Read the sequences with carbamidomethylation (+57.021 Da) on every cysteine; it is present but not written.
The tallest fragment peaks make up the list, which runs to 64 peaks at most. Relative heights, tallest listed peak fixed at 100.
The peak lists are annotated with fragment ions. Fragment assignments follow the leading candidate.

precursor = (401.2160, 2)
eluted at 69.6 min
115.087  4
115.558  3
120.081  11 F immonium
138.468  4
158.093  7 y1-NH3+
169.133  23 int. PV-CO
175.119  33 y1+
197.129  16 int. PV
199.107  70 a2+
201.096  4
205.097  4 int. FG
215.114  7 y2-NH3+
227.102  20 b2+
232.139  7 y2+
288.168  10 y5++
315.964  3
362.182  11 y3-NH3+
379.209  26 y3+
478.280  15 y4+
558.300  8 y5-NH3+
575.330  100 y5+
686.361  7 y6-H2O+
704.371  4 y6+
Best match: PEPVFGR [almost certain, 99%]
Calculated mass: 800.4181 Da
Intensity explained: 95%
Backbone bonds with an ion: 6 of 6
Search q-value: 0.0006
From protein: Mannan-binding lectin serine protease 2 (MASP2, O00187)
Location: 23-29
Precursor neutral mass: 800.417 Da
Termini: one end was not made by the enzyme

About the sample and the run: Source species: Homo sapiens. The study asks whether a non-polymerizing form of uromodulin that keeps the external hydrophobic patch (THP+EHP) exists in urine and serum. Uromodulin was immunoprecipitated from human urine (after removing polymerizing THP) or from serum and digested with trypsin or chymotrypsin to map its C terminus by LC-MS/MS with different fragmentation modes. Recorded for this sample: material: urine; method: Orbitrap Exploris 480, FAIMS 3 compensation voltages, 180 min gradient. Digested with trypsin. Spectra were acquired by HCD fragmentation.